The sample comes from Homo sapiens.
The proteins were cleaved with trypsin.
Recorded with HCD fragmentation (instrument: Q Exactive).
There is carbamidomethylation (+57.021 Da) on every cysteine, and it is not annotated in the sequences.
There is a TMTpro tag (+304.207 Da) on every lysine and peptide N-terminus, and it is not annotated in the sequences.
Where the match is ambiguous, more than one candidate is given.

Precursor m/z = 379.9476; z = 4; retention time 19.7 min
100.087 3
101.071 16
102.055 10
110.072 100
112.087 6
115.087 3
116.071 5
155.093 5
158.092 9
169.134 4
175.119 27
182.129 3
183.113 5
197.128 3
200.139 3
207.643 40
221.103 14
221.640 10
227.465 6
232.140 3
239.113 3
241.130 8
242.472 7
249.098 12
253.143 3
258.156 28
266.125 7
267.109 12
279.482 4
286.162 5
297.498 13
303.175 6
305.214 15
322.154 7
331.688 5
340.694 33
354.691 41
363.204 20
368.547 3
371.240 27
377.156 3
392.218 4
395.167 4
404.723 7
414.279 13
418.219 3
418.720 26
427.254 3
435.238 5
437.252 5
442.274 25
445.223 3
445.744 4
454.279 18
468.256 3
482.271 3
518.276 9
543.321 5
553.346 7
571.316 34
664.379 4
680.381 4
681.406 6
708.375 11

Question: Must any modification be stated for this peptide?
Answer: Affirmative: oxidation on M6 and oxidation on M8.

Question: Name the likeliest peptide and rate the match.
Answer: HEHQVM[Oxidation]LM[Oxidation]R
Probability: 99%

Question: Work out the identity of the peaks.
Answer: 101.071 [immonium Q], 102.055 [immonium E], 110.072 [immonium H], 112.087 [immonium R-NH3], 158.092 [y1-NH3], 175.119 [y1], 221.640 [b1²⁺], 239.113 [int EH-CO], 249.098 [int EH-H2O], 258.156 [y2-CH4SO], 266.125 [int HQ], 267.109 [int EH], 279.482 [b4³⁺], 286.162 [b2²⁺], 305.214 [cleaved tag], 322.154 [y2], 354.691 [b3²⁺], 371.240 [y3-CH4SO], 377.156 [int EHQ-H2O], 395.167 [int EHQ], 414.279 [a1], 418.720 [b4²⁺], 435.238 [y3], 442.274 [b1], 468.256 [b5²⁺], 518.276 [y4-CH4SO], 543.321 [a2], 571.316 [b2], 680.381 [a3], 708.375 [b3]

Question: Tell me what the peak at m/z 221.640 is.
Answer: m/z 221.640: b1²⁺, the first residue (H), charge 2+.

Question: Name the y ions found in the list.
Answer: y1, y2 and y3.